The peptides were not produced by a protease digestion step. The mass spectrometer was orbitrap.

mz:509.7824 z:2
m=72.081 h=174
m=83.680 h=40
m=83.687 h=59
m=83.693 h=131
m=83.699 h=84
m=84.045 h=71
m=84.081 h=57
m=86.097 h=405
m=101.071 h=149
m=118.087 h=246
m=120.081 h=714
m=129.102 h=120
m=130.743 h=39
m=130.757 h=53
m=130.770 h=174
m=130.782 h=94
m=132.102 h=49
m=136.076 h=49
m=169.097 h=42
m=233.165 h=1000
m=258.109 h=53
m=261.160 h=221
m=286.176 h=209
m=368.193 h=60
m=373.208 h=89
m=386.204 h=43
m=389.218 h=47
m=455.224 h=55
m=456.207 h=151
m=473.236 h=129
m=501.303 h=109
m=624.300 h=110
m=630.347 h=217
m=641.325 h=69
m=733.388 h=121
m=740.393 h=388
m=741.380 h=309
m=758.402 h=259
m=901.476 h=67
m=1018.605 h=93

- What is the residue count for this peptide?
  The peptide is 9 residues long.

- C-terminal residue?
  V, valine.

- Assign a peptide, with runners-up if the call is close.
  1. FLQEKSPAV, 99%

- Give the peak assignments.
  118.09 = y1 | 286.18 = y3 | 373.21 = y4 | 501.30 = y5 | 630.35 = y6 | 758.40 = y7 | 261.16 = b2 | 389.22 = b3 | 733.39 = b6 | 901.48 = b8 | 740.39 = y7-18 | 741.38 = y7-17 | 233.17 = a2 | 169.10 = PA internal | 258.11 = QE internal | 368.19 = QEK-18 internal | 386.20 = QEK internal | 473.24 = QEKS internal | 72.08 = immonium V | 84.05 = immonium E-18 | 84.08 = immonium K-17 | 86.10 = immonium L/I | 101.07 = immonium Q | 120.08 = immonium F

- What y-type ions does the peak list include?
  y1, y3, y4, y5, y6 and y7.

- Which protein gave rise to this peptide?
  Ubiquitin-associated protein 2-like (UBAP2L, Q14157), residues 434 to 442.

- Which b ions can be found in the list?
  b2, b3, b6 and b8.